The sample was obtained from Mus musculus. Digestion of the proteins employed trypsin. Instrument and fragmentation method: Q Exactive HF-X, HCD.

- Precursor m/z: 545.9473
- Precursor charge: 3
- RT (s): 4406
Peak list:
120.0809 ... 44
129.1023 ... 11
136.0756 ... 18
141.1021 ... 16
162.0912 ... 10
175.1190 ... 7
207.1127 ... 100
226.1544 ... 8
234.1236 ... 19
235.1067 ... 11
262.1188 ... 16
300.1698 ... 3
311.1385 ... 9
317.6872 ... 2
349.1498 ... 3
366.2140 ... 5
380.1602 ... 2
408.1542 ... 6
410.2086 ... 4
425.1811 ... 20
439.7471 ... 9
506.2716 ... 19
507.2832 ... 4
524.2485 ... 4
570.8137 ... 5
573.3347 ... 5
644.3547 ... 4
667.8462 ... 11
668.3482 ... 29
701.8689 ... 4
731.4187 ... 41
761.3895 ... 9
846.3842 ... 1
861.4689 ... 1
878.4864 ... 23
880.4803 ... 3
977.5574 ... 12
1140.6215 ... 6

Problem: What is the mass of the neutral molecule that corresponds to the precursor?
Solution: First m/z − 1.00728, then × 3: 1634.820 Da.

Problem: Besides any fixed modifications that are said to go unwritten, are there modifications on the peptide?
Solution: No, there is none to report.

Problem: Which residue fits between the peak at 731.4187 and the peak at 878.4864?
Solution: Measured gap 147.0677 versus residue mass 147.0684: a match to phenylalanine (F).

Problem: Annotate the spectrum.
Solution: {"a2": 207.1127, "imm. F": 120.0809, "y6": 731.4187, "y7": 878.4864, "int(NFY)": 425.1811, "y4": 506.2716, "int(FN-CO)": 234.1236, "imm. Y": 136.0756, "int(FN)": 262.1188, "y8": 977.5574, "b2": 235.1067, "int(FY)": 311.1385, "y7++": 439.7471, "int(PK)": 226.1544, "y1": 175.1190, "y9": 1140.6215, "y9++": 570.8137, "y6++": 366.2140, "int(FYV)": 410.2086, "int(NFYV)": 524.2485, "b3": 349.1498, "y5++": 317.6872, "y7-NH3": 861.4689}

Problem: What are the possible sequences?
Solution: SFNFYVFPKPFSR
Probability: 99%
Close rivals: none

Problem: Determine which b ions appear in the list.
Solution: b2 and b3.

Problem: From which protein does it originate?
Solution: Poly(A)-specific ribonuclease PARN (Parn, Q8VDG3), residues 87 to 99.